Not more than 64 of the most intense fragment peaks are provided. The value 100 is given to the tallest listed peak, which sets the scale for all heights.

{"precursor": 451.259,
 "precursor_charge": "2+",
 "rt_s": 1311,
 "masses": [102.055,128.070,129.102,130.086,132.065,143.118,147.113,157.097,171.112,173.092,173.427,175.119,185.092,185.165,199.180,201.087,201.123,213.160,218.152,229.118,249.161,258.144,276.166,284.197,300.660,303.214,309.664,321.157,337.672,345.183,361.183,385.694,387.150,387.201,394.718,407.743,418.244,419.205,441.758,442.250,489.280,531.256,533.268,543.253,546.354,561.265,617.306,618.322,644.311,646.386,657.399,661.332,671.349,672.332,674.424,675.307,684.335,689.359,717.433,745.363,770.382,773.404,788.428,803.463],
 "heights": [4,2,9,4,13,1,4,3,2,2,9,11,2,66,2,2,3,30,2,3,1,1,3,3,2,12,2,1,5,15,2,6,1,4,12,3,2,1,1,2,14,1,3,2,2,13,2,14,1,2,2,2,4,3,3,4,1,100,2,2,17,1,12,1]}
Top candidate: IVAEADRK
Confidence: 0.99
Modifications: none
Formula: C38H68N12O13
Theoretical neutral mass: 900.5029 Da
Intensity explained: 70%
Cleavages seen: 7 of 7
Residues the ladder does not order: none
Peaks accounted for:
  147.113 y1
  303.214 y2
  418.244 y3
  489.280 y4
  618.322 y5
  309.664 y5^2
  689.359 y6
  345.183 y6^2
  788.428 y7
  394.718 y7^2
  213.160 b2
  284.197 b3
  129.102 y1-H2O
  130.086 y1-NH3
  300.660 y5-H2O^2
  671.349 y6-H2O
  672.332 y6-NH3
  185.165 a2
  442.250 prec-H2O^2
  143.118 int VA-CO
  171.112 int VA
  173.092 int AE-CO
  201.087 int AE
  387.150 int AEAD
  102.055 imm(E)

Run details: Study of urolithin metabolism by gut Enterocloster species. Cultures of E. asparagiformis, E. citroniae and E. pacaense were treated with urolithin M6 or DMSO vehicle, and untargeted proteomics was used to find proteins induced by the urolithin, leading to a 10-hydroxy urolithin dehydroxylase operon (uxd). Sample conditions: material: cell lysate; treatment: vehicle (DMSO); time: 4 h. Digested with trypsin. Mass spectrometer used: Orbitrap Fusion.